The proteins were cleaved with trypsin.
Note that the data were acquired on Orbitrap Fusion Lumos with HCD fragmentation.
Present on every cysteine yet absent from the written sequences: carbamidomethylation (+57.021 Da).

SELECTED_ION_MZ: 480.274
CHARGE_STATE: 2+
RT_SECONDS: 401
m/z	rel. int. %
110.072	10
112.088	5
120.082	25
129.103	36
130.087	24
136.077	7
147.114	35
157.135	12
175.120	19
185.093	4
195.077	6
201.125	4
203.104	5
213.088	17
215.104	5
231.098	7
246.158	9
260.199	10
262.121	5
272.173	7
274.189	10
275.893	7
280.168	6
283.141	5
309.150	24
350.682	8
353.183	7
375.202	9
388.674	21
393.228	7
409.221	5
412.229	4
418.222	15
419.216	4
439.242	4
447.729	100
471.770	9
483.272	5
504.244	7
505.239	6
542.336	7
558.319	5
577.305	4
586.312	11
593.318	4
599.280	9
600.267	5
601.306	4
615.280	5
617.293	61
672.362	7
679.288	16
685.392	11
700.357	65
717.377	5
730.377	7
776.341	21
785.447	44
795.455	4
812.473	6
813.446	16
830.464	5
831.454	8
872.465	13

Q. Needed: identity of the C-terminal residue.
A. Lysine, K.

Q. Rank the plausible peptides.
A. FNRPANLK (0.99)

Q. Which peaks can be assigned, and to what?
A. [(112.088, "immonium R-NH3"), (120.082, "immonium F"), (129.103, "y1-H2O"), (130.087, "y1-NH3"), (147.114, "y1"), (260.199, "y2"), (262.121, "b2"), (283.141, "int. PAN"), (350.682, "b6²⁺"), (418.222, "b3"), (439.242, "int. NRPA"), (471.770, "prec-NH3²⁺"), (542.336, "y5"), (558.319, "a5"), (586.312, "b5"), (672.362, "a6"), (700.357, "b6"), (785.447, "a7"), (795.455, "y7-NH3"), (812.473, "y7"), (813.446, "b7")]

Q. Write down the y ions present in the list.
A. y1, y2, y5 and y7.

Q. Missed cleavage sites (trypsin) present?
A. Missed cleavages: none.

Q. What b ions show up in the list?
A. b2, b3, b5, b6 and b7.

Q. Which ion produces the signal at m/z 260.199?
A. The ion observed at m/z 260.199 is y2. It represents the last 2 residues (LK), charge 1+.